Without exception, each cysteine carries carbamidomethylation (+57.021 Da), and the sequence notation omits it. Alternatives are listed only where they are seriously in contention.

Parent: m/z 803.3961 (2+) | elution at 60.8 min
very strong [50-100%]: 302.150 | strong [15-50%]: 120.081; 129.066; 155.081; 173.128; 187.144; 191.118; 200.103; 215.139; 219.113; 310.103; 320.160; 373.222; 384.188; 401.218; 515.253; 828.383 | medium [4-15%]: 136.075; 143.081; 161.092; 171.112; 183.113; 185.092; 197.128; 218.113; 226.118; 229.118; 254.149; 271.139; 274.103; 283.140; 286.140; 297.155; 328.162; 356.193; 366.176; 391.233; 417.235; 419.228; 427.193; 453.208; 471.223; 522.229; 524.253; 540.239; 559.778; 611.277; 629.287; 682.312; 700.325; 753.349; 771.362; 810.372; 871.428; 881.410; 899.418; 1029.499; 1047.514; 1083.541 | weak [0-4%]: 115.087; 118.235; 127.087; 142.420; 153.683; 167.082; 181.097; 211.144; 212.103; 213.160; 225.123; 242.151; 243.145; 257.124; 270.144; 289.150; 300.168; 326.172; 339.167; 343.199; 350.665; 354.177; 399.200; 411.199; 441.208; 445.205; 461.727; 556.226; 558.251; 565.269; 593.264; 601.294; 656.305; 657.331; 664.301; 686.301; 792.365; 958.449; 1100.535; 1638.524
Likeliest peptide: FATVPTGGASSAAAGAAGAA (prob. 0.90)
PTMs: none
Calculated monoisotopic mass: 1604.7794 Da
Precursor mass error: -1.1 ppm
From protein: Large ribosomal subunit protein P2B (RPP2B, P02400)
Residues: 63-82
Specificity: one end was not made by the enzyme
Order not shown by the fragments: F1-A2, P5-A12, A13-A16
Peaks accounted for:
- y2, 161.092
- y3, 218.113
- y4, 289.150
- b2, 219.113
- b3, 320.160
- b4, 419.228
- b12, 1047.514
- y2-H2O, 143.081
- y3-H2O, 200.103
- y4-H2O, 271.139
- b3-H2O, 302.150
- b4-H2O, 401.218
- b10-H2O, 871.428
- b12-H2O, 1029.499
- b13-H2O, 1100.535
- a2, 191.118
- a4, 391.233
- internal GAAG, 257.124
- internal PTGGA, 384.188
- imm. F, 120.081

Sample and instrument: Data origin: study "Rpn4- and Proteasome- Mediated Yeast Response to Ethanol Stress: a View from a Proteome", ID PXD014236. Sample from Saccharomyces cerevisiae. The digest was prepared with trypsin. Instrument used: Q Exactive HF.